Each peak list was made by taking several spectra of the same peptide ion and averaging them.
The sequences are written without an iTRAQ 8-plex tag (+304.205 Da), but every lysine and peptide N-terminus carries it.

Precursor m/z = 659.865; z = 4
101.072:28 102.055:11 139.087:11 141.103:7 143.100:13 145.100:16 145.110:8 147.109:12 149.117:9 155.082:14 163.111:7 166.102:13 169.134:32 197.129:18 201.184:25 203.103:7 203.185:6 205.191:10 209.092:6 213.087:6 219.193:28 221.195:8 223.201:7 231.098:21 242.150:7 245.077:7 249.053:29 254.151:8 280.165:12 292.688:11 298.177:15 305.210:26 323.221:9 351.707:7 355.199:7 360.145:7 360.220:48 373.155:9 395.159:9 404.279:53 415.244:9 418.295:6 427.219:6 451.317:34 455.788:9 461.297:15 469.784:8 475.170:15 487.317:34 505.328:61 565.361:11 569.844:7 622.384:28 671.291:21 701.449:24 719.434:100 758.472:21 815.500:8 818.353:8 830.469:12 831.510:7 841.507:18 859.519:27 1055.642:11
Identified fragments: 451.32 y1; 565.36 y2; 622.38 y3; 719.43 y4; 360.22 y4^2; 404.28 b1; 505.33 b2; 701.45 b4; 758.47 b5; 859.52 b6; 1055.64 b8; 351.71 y4-NH3^2; 830.47 y5-NH3; 487.32 b2-H2O; 841.51 b6-H2O; 155.08 int PG; 169.13 int PV-CO; 197.13 int PV; 203.10 int TE-CO; 213.09 int TE-H2O; 231.10 int TE; 242.15 int LQ; 245.08 int ED; 254.15 int PVG; 280.17 int TPV-H2O; 298.18 int TPV; 355.20 int TPVG; 360.15 int TEE; 427.22 int PVTE; 475.17 int TEED; 671.29 int PVTEED; 101.07 imm. Q; 102.06 imm. E; 305.21 tag ion
Candidate: VTPVGTPVTEEDFLQPGNK
Confidence: 0.99
Runners-up: none
Modifications: only the fixed ones
Monoisotopic mass: 2635.4319 Da
Explained intensity: 70%
Bonds covered: 10 of 18
Protein match: Fructose-1,6-bisphosphatase class 1 (fbp, P0A993)
Taxon: Escherichia coli

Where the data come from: The sample under study is from Escherichia coli. Fragmentation | HCD.